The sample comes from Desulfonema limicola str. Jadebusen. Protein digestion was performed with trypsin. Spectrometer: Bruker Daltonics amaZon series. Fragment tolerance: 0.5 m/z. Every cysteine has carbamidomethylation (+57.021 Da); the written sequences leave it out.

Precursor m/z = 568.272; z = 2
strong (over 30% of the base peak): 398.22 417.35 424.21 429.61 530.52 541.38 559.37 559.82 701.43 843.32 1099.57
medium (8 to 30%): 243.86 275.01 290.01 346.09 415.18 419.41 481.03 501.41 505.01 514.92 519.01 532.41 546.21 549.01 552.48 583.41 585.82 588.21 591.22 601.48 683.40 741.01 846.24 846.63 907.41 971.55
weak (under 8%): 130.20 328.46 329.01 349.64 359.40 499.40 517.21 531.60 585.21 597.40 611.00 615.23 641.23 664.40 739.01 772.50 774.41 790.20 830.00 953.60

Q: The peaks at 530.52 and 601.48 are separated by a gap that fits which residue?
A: Difference 70.96, in line with alanine (A) (residue mass 71.04).

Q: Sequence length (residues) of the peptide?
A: 11 residues in total.

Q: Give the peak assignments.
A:
- y2, 275.01
- y3, 346.09
- y4, 417.35
- y5, 530.52
- y6, 601.48
- y9, 846.24
- y9++, 424.21
- b2, 290.01
- b8, 790.20
- y1-NH3, 130.20
- b3-H2O, 329.01
- b5-H2O, 517.21
- b6-H2O, 588.21
- b9-H2O, 843.32
- parent-H2O++, 559.37
- y5 isotope, 531.60

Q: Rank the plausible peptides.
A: ECGSTALAAQK
Confidence in the match: confident, 98%

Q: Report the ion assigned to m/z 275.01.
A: m/z 275.01 is due to y2, that is, the last 2 residues (QK), charge 1+.